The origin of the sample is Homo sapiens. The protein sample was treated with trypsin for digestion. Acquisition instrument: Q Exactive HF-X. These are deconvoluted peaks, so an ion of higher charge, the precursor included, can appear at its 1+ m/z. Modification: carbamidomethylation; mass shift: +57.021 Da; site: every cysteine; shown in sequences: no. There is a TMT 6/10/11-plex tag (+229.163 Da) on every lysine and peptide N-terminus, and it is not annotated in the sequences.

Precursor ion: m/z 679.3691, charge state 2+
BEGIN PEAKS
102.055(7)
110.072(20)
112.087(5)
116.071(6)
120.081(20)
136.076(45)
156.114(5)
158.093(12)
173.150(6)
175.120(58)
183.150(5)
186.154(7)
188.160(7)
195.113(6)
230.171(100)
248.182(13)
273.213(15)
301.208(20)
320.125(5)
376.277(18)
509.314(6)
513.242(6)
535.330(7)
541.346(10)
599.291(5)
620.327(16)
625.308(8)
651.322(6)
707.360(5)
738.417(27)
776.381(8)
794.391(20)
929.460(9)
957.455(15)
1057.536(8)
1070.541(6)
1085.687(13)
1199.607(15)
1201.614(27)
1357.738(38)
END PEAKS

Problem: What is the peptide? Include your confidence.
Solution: AFGDSSYLLR (99%)

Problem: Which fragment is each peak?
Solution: 112.087 -> imm R-NH3 | 120.081 -> imm F | 136.076 -> imm Y | 158.093 -> y1-NH3 | 175.120 -> y1 | 230.171 -> whole tag | 273.213 -> a1 | 301.208 -> b1 | 320.125 -> internal FGD | 620.327 -> b4 | 707.360 -> b5 | 738.417 -> y6 | 776.381 -> b6-H2O | 794.391 -> b6 | 929.460 -> a7 | 957.455 -> b7 | 1057.536 -> y9 | 1070.541 -> b8 | 1357.738 -> parent